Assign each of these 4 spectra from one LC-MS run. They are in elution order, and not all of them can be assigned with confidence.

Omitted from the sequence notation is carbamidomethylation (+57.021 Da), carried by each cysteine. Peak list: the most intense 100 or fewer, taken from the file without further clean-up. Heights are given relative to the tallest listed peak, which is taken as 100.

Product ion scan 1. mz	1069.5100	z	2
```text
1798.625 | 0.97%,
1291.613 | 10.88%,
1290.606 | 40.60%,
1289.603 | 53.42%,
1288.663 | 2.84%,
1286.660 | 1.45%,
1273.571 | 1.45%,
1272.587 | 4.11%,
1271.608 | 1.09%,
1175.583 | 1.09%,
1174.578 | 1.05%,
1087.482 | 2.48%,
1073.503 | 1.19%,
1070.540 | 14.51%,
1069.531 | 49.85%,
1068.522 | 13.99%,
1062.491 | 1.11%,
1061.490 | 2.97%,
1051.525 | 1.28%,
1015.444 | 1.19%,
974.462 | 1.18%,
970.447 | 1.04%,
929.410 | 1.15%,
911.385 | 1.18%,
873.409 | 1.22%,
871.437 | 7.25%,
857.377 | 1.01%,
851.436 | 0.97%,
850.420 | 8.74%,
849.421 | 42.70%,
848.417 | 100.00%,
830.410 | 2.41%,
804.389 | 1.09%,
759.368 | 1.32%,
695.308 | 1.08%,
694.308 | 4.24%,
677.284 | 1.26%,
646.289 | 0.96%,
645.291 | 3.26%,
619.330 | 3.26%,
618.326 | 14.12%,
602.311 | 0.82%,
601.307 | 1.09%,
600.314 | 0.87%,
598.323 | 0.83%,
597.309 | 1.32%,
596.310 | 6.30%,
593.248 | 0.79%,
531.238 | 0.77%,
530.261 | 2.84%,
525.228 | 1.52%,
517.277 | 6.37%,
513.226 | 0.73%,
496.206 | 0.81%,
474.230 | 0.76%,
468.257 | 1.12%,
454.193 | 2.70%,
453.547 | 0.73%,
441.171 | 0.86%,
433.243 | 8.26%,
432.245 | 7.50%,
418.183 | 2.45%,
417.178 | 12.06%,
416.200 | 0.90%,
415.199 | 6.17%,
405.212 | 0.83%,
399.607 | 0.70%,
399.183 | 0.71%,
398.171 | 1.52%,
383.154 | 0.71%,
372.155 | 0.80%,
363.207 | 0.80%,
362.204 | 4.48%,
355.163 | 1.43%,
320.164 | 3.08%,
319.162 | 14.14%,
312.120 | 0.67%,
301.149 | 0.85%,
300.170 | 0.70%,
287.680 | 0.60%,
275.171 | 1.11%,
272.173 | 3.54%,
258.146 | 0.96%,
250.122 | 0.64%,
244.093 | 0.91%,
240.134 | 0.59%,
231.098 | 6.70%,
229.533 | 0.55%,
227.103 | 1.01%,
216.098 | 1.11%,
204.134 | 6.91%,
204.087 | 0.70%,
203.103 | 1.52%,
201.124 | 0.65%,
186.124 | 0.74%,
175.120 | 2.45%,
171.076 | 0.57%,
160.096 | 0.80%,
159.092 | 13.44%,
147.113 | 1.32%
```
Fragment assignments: y1+ 147.113; y2-NH3+ 258.146; y2+ 275.171; internal GKD 301.149; y3+ 362.204; y3+ isotope 363.207; internal YYA 398.171; b4-H2O+ 417.178; b4-H2O+ isotope 418.183; y4+ 433.243; b10-H2O++ 530.261; y5+ 596.310; y5+ isotope 597.309; y6+ 759.368; y7+ 873.409; y8+ 974.462; y9+ 1061.490; y9+ isotope 1062.491; y10+ 1174.578; y10+ isotope 1175.583; y11-H2O+ 1271.608; y11-NH3+ 1272.587; y11+ 1289.603; y11+ isotope 1290.606; y11+ 2nd isotope 1291.613
Peptide call: AQ[Deamidated]AYQTGKDISTNYYASQK, 0.45 or AQAYQ[Deamidated]TGKDISTNYYASQK, 0.25 or AQAYQTGKDISTNYYASQK at M+1, 0.25
From protein: Endoplasmin (HSP90B1, P14625)
Location: 664-682
Taxon: Homo sapiens

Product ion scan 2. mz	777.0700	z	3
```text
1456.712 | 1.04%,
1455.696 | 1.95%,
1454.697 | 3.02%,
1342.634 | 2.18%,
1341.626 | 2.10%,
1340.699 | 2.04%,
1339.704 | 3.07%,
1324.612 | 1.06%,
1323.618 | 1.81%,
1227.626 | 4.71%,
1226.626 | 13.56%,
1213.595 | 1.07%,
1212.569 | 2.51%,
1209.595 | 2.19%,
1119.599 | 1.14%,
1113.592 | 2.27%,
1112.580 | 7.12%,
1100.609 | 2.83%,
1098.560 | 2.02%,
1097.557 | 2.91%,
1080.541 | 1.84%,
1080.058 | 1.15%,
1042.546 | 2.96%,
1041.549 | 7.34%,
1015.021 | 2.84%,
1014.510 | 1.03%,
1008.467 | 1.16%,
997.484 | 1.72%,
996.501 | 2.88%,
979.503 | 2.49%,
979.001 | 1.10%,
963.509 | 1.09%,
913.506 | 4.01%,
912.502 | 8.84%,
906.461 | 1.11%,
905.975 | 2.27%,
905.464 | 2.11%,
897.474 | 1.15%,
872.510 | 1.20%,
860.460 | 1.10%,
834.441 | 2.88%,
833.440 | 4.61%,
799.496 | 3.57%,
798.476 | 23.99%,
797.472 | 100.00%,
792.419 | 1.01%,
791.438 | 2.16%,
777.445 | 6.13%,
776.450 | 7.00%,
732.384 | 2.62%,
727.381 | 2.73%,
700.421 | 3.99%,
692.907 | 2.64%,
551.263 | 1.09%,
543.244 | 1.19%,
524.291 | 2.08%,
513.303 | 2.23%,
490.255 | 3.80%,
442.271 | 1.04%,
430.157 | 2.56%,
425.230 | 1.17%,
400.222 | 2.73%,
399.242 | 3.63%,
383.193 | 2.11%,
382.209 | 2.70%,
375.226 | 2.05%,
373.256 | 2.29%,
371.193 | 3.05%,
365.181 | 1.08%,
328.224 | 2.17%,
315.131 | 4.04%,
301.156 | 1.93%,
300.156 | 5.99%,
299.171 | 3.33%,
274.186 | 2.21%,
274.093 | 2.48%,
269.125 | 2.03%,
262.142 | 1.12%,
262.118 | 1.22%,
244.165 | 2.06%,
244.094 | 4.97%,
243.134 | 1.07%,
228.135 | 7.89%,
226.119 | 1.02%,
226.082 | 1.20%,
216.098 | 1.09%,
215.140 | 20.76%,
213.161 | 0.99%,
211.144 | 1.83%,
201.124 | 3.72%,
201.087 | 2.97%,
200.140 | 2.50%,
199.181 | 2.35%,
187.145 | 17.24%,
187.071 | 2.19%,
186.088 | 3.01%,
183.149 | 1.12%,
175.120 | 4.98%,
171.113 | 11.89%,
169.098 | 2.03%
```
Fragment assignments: b2+ 171.113; y1+ 175.120; y13++ 727.381; y19-H2O++ 1014.510; y20++ 1080.058; y10+ 1112.580; y10+ isotope 1113.592; y11-NH3+ 1209.595; y11+ 1226.626; y11+ isotope 1227.626; y12+ 1339.704; y12+ isotope 1340.699
Peptide call: GLLSFAESANLNLSIHFDAPGR, 0.90
Chemical formula: C104H161N29O32
Intensity explained: 13%
From protein: Cell cycle checkpoint control protein RAD9A (RAD9A, Q99638)
Location: 224-245
Taxon: Homo sapiens

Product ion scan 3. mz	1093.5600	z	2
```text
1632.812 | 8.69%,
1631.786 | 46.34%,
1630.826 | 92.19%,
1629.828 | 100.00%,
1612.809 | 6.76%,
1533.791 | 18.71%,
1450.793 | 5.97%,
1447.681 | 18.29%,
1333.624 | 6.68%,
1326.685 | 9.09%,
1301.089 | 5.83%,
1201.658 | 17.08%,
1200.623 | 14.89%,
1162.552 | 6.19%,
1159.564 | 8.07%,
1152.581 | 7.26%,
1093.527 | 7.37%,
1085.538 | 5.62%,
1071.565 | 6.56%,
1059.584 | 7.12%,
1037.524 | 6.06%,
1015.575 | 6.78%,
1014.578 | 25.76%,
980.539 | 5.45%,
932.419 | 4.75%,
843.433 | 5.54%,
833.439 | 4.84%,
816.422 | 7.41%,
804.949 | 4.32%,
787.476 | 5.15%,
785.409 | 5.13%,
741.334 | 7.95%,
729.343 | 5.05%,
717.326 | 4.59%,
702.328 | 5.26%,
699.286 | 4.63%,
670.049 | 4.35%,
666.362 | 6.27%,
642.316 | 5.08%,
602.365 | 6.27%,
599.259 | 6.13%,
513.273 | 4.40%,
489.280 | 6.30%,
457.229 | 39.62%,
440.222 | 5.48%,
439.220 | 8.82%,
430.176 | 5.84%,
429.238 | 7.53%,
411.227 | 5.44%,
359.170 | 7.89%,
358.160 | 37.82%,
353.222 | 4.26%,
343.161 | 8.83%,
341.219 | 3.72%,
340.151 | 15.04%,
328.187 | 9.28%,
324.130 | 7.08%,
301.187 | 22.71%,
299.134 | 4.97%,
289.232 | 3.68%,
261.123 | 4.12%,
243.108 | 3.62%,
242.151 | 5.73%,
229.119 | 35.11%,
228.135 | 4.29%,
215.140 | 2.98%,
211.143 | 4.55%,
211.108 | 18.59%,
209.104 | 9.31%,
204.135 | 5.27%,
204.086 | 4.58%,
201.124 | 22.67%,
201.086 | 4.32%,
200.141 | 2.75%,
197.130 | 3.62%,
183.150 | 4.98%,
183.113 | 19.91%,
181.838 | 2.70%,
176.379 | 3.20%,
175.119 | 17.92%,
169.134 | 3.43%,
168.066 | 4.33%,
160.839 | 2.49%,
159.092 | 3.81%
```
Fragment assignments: imm W 159.092; internal VP-CO 169.134; y1+ 175.119; internal VP 197.130; a2+ 201.124; b2-H2O+ 211.108; b2+ 229.119; internal LGA 242.151; internal GGQ 243.108; internal PSN 299.134; internal VEV 328.187; b3-H2O+ 340.151; internal GLLG 341.219; b3+ 358.160; a4+ 429.238; internal PSNM 430.176; b4-H2O+ 439.220; b4-H2O+ isotope 440.222; b4+ 457.229; y5+ 489.280; y6+ 602.365; y13++ 666.362; y11+ 1014.578; y11+ isotope 1015.575; y16-NH3+ 1612.809; y16+ 1629.828; y16+ isotope 1630.826
Peptide call: EVEVVPSNMWGGQGLLGASVR at M+1, 0.90
Chemical formula: C95H153N27O30S
Intensity explained: 54%
From protein: Golgi reassembly-stacking protein 1 (GORASP1, Q9BQQ3)
Location: 81-101
Taxon: Homo sapiens

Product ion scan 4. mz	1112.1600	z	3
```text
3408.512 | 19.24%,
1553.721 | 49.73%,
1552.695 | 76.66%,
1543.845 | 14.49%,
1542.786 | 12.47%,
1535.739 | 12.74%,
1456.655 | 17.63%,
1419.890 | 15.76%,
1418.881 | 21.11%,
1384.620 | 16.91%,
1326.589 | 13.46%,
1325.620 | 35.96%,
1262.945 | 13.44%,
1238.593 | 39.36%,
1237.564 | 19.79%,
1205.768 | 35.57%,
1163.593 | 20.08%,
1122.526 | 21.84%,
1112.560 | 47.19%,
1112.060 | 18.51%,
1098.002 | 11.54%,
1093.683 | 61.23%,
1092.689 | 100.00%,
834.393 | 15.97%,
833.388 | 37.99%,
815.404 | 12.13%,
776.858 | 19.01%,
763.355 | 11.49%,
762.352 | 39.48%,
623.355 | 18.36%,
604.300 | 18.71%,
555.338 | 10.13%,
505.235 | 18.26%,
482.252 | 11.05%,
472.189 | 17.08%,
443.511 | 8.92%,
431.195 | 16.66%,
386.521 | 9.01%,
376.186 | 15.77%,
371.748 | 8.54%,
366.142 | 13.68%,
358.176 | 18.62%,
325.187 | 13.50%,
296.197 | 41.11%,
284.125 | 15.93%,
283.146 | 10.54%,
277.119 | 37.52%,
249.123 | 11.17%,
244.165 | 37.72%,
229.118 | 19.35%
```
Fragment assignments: a2+ 249.123; b2+ 277.119; b3-H2O+ 358.176; b3+ 376.186; internal PAFD 431.195; internal PMQD 472.189; b4+ 505.235; b5+ 604.300; y6+ 762.352; y6+ isotope 763.355; y14++ 776.858; y7+ 833.388; y7+ isotope 834.393; y10+ 1122.526; y11+ 1237.564; y12+ 1384.620; y14+ 1552.695
Peptide call: EFVEVFPMQDSGADGTAPAFDSTTANMNLDR at M+1, 0.50 or EFVEVFPMQ[Deamidated]DSGADGTAPAFDSTTANMNLDR, 0.40
From protein: Inositol 1,4,5-trisphosphate-gated calcium channel ITPR3 (ITPR3, Q14573)
Location: 997-1027
Taxon: Homo sapiens

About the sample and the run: Sample organism: Homo sapiens. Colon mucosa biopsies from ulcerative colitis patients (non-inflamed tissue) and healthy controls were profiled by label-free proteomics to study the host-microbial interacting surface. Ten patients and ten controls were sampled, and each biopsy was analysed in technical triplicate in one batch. Conditions of this sample: material: colon mucosa biopsy (sigmoid); clinical group: healthy control; method: nanoLC C18, Q Exactive Plus, positive DDA, label-free. The peptides come from proteins digested with trypsin. Precursors were fragmented using HCD.